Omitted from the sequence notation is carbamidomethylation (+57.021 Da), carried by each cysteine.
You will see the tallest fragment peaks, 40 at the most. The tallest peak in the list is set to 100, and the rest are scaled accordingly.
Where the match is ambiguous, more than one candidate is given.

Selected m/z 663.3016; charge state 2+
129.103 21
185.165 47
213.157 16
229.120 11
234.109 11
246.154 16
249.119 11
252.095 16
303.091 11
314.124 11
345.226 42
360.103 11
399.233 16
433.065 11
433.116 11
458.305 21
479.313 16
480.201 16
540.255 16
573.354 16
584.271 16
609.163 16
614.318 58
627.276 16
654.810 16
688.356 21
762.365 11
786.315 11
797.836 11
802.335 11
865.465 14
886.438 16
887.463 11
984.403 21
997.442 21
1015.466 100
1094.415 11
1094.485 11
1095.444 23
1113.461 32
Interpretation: VIES[Phospho]EDDLVAR
Certainty: near certain
Could also be: none found
Mods: phosphorylation on S4
Formula: C52H89N14O24P
Precursor error: -1.9 ppm
Intensity explained: 56%
Backbone bonds with an ion: 6 of 10
Precursor neutral mass: 1324.589 Da
Stretches of unproven order: V1-I2, S4-E5, A10-R11
Ions assigned:
mz,ion
185.165,a2
213.157,b2
246.154,y2
345.226,y3
360.103,int EDD
458.305,y4
540.255,b5-H3PO4
614.318,precursor-H3PO4 2+
688.356,y6
886.438,y8-H3PO4
984.403,y8
1015.466,y9-H3PO4
1095.444,y9-H2O
1113.461,y9

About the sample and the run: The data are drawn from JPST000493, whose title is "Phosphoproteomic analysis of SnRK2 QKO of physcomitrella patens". The sample: organism: Physcomitrella patens. Digestion of the proteins employed trypsin. What were the spectra measured on? TripleTOF 5600.